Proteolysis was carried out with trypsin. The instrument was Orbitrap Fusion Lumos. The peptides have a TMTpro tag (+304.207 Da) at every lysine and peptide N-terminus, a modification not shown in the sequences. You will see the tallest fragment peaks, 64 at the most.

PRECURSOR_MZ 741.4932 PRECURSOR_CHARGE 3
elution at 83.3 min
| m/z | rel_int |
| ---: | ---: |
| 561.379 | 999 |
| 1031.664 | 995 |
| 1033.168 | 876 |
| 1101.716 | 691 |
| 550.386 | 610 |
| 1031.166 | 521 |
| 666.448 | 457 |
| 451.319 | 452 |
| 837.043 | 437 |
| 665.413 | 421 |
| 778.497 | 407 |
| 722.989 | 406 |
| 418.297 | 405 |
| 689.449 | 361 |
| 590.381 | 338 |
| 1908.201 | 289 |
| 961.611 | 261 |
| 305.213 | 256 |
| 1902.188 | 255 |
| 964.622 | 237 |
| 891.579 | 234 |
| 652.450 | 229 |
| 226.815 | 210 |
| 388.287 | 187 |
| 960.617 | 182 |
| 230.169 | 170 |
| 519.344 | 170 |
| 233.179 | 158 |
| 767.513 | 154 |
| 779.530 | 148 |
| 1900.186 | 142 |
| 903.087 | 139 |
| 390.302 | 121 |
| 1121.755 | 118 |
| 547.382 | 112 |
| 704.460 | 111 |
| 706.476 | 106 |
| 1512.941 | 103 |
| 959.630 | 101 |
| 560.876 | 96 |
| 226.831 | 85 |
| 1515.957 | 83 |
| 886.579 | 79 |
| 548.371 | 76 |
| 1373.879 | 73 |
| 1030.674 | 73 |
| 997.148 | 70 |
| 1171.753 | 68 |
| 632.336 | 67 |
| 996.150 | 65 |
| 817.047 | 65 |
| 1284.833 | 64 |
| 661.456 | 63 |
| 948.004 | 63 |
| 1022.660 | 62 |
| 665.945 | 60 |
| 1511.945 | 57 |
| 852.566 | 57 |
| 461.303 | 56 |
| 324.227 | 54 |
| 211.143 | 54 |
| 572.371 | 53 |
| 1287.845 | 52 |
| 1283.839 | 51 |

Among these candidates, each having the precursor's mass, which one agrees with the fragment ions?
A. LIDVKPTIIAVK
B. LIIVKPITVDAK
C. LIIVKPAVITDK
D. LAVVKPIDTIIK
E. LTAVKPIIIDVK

Pick E, LTAVKPIIIDVK.

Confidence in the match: confident
Assignments: 561.379 [b5++], 1101.716 [y7], 550.386 [y2], 666.448 [b7++], 451.319 [y1], 837.043 [b10++], 665.413 [y3], 778.497 [y4], 722.989 [b8++], 418.297 [b1], 689.449 [b4], 590.381 [b3], 305.213 [tag ion], 891.579 [y5], 519.344 [b2], 767.513 [y8++], 779.530 [b9++], 903.087 [y11++], 390.302 [a1], 1121.755 [b5], 704.460 [int(TAVK)], 886.579 [b11++], 817.047 [y9++], 661.456 [a4], 852.566 [y10++], 324.227 [int(PII)], 211.143 [int(PI)], 572.371 [b3-H2O]